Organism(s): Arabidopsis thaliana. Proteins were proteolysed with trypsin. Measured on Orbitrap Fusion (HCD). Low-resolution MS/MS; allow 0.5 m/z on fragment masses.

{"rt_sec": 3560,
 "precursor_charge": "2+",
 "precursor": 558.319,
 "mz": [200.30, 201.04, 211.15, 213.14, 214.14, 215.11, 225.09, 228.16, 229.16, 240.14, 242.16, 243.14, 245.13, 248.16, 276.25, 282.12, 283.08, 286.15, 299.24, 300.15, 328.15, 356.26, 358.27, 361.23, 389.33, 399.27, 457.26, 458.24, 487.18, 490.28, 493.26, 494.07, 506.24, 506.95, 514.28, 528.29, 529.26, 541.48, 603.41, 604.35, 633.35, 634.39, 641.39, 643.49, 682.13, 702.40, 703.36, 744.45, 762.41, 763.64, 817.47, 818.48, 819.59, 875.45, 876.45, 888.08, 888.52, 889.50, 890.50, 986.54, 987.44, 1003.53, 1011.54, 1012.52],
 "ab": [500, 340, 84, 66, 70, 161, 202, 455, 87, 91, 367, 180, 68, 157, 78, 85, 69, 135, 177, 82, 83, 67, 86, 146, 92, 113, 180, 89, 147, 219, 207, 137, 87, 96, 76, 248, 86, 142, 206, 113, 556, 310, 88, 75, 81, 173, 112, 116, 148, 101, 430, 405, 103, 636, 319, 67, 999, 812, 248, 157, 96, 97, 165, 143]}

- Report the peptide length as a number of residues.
  10 residues.

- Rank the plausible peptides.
  NLADVIEITK
Certainty: 99%
Other candidates: none

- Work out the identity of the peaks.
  [(211.15, "b2-NH3+"), (228.16, "b2+"), (248.16, "y2+"), (282.12, "b3-NH3+"), (299.24, "b3+"), (361.23, "y3+"), (490.28, "y4+"), (603.41, "y5+"), (702.40, "y6+"), (817.47, "y7+"), (888.52, "y8+")]